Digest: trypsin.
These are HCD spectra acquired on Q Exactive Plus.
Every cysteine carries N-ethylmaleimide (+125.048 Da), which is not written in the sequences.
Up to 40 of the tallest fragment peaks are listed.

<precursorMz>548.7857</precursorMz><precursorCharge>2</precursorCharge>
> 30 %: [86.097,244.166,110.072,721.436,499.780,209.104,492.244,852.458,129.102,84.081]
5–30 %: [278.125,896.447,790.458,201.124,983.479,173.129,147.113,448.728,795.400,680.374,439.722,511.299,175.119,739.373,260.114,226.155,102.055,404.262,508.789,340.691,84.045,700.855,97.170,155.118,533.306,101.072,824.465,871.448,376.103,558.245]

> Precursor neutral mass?
It comes to 1095.557 Da, via (m/z − 1.00728) × 2.

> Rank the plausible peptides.
#1 LSTDFETRK - 0.99

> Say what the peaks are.
- imm. E-18, 84.045
- imm. K-17, 84.081
- imm. L/I, 86.097
- imm. E, 102.055
- y1-18, 129.102
- y1, 147.113
- a2, 173.129
- b2, 201.124
- y5^2, 340.691
- y3, 404.262
- y7-18^2, 439.722
- y7^2, 448.728
- y8^2, 492.244
- y4, 533.306
- y5, 680.374
- y6, 795.400
- y7, 896.447
- y8, 983.479

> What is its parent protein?
Not1, isoform H (Not1, A0A0B4LEZ3), residues 1638 to 1646.

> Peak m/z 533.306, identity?
Identity of m/z 533.306: y4 - the last 4 residues (ETRK), charge 1+.